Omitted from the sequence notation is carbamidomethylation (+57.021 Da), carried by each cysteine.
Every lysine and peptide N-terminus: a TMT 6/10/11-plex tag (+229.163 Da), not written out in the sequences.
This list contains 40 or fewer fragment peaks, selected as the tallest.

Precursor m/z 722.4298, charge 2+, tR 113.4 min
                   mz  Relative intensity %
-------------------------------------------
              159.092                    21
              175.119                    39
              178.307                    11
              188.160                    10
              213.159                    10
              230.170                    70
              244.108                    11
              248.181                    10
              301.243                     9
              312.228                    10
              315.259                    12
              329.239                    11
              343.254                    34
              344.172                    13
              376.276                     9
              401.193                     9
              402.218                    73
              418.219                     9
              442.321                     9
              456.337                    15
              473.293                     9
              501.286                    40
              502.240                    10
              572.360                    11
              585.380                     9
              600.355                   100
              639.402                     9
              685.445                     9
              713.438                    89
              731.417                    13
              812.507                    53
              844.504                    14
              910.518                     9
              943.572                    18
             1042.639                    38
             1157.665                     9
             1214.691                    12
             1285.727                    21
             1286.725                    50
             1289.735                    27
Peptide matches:
1. GDVVIVLTGWR - almost certain, 99%
Modifications: only the fixed ones
Molecular formula: C64[13C]4H111N16[15N]O17
Calculated monoisotopic mass: 1442.8448 Da
Precursor error: +0.1 ppm
Intensity explained: 72%
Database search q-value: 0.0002
Taxon: Mus musculus
Observed mass: 1442.845 Da
Residues whose order the peaks leave open: L7-T8, G9-W10
What each peak is:
600.355  b4
713.438  b5
402.218  b2
230.170  cleaved tag
812.507  b6
501.286  b3
175.119  y1
1042.639  y9
159.092  imm. W
943.572  y8
844.504  y7
344.172  y2-NH3
731.417  y6
572.360  a4
244.108  int GW
502.240  y4-NH3
213.159  int VI
312.228  int VVI
685.445  a5
473.293  a3
1157.665  y10
401.193  y3-NH3
418.219  y3

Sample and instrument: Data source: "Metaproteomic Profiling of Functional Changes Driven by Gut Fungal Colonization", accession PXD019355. The sample originates from Mus musculus. Enzyme: trypsin. Acquisition details: instrument Orbitrap Fusion Lumos, fragmentation HCD.